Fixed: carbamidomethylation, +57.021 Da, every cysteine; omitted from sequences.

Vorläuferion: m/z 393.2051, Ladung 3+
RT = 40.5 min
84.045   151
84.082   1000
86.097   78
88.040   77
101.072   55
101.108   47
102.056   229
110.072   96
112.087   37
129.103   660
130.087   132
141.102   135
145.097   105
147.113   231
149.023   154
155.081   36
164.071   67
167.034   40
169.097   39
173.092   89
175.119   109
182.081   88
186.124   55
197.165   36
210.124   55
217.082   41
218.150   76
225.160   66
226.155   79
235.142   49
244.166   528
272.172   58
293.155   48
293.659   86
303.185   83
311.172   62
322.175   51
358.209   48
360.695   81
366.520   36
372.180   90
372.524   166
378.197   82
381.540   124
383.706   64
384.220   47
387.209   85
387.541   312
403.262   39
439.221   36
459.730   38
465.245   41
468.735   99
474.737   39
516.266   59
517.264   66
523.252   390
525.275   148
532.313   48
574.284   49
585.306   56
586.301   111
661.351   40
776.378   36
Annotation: no ion series assigned
First choice: not identified
Measured neutral mass: 1176.593 Da

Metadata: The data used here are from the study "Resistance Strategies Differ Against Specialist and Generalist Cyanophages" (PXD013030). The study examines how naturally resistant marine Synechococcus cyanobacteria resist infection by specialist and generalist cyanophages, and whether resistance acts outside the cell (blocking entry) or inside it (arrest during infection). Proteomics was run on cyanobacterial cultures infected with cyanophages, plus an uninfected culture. Conditions of this sample: organism: Synechococcus; treatment: cyanophage infection. Digestion: trypsin. Instrument: Q Exactive; fragmentation: HCD.